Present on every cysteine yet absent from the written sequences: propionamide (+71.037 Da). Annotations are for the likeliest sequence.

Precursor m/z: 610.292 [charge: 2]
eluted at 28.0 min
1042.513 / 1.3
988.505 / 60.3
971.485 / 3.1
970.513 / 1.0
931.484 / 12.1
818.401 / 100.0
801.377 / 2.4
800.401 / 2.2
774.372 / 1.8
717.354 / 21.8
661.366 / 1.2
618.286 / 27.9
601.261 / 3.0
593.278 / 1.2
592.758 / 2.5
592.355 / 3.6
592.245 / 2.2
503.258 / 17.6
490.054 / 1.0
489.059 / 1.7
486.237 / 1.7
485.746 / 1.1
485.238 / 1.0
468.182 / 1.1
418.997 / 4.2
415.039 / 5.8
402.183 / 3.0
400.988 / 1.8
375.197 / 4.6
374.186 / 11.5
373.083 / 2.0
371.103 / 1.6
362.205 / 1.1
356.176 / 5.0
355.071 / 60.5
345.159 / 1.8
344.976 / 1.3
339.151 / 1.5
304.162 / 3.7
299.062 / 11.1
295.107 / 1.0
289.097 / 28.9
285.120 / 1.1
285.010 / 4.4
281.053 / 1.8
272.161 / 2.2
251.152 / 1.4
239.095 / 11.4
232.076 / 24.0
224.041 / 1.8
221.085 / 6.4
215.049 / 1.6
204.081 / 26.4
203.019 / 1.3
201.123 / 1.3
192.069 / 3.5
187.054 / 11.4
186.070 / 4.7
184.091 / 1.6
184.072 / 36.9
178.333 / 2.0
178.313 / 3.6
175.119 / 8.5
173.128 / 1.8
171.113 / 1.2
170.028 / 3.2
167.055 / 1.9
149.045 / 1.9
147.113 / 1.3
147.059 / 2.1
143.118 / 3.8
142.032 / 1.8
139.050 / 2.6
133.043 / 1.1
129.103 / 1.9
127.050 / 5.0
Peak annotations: GI-CO internal = 143.118; GI internal = 171.113; TV-CO internal = 173.128; y1 = 175.119; TV internal = 201.123; a2 = 204.081; b2 = 232.076; GIT internal = 272.161; b3 = 289.097; y2 = 304.162; CGI internal = 345.159; a4 = 374.186; y3 = 375.197; b4 = 402.183; y4 = 503.258; y5-NH3 = 601.261; y5 = 618.286; y6 = 717.354; y7-NH3 = 801.377; y7 = 818.401; y8 = 931.484; y9-NH3 = 971.485; y9 = 988.505
Shortlist: {"GCGITVDQAER": "very strong, 99%"}
Calculated monoisotopic mass: 1218.5663 Da | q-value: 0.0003 | Measured neutral mass: 1218.569 Da

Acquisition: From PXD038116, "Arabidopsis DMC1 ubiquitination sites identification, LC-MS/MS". Experimental condition: organism: Arabidopsis thaliana; material: recombinant DMC1 protein purified from Escherichia coli; treatment: in vitro ubiquitination assay. Cleaved with trypsin. The instrument used was Orbitrap Fusion Lumos.